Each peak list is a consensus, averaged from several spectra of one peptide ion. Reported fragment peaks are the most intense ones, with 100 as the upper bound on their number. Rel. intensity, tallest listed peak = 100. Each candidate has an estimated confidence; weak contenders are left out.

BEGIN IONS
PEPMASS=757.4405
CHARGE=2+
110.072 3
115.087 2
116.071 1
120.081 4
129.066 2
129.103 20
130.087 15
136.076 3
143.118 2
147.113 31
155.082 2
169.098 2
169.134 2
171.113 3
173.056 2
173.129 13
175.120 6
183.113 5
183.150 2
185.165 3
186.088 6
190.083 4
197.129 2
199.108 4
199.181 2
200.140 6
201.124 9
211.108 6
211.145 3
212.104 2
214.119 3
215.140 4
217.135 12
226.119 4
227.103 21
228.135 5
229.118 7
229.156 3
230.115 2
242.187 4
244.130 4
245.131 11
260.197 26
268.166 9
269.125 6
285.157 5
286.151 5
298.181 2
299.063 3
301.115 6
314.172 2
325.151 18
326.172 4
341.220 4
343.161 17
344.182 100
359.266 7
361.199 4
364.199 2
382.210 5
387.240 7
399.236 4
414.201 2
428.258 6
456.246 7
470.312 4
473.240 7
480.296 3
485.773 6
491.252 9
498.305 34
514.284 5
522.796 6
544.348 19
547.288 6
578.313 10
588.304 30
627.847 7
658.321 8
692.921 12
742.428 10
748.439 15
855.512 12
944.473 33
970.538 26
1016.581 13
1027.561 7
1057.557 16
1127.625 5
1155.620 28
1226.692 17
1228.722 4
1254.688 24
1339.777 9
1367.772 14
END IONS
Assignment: ERLVPFLDGQVIK
P(correct): 99%
Monoisotopic mass: 1512.8664 Da | Bond coverage: 11 of 12 | Stretches of unproven order: P5-F6
Annotation:
| m/z | ion |
|---|---|
| 120.081 | immonium F |
| 129.103 | y1-H2O |
| 130.087 | y1-NH3 |
| 147.113 | y1 |
| 169.134 | internal VP-CO |
| 173.056 | internal DG |
| 186.088 | internal GQ |
| 197.129 | internal VP |
| 200.140 | internal QV-CO |
| 201.124 | internal LD-CO |
| 217.135 | internal PF-CO |
| 228.135 | internal QV |
| 229.118 | internal LD |
| 242.187 | y2-H2O |
| 245.131 | internal PF |
| 260.197 | y2 |
| 269.125 | b2-NH3 |
| 285.157 | internal GQV |
| 286.151 | b2 |
| 301.115 | internal DGQ |
| 341.220 | internal QVI |
| 359.266 | y3 |
| 382.210 | b3-NH3 |
| 399.236 | b3 |
| 414.201 | internal LDGQ |
| 428.258 | b7²⁺ |
| 470.312 | a4 |
| 473.240 | internal PFLD |
| 480.296 | b4-H2O |
| 485.773 | b8²⁺ |
| 498.305 | b4 |
| 514.284 | b9²⁺ |
| 544.348 | y5 |
| 578.313 | b10²⁺ |
| 627.847 | b11²⁺ |
| 658.321 | internal PFLDGQ |
| 692.921 | y12²⁺ |
| 742.428 | b6 |
| 748.439 | p-H2O²⁺ |
| 855.512 | b7 |
| 970.538 | b8 |
| 1016.581 | y9 |
| 1027.561 | b9 |
| 1127.625 | a10 |
| 1155.620 | b10 |
| 1226.692 | a11 |
| 1254.688 | b11 |
| 1339.777 | a12 |
| 1367.772 | b12 |

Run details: The sample under study is from Escherichia coli. MS/MS fragmentation: HCD.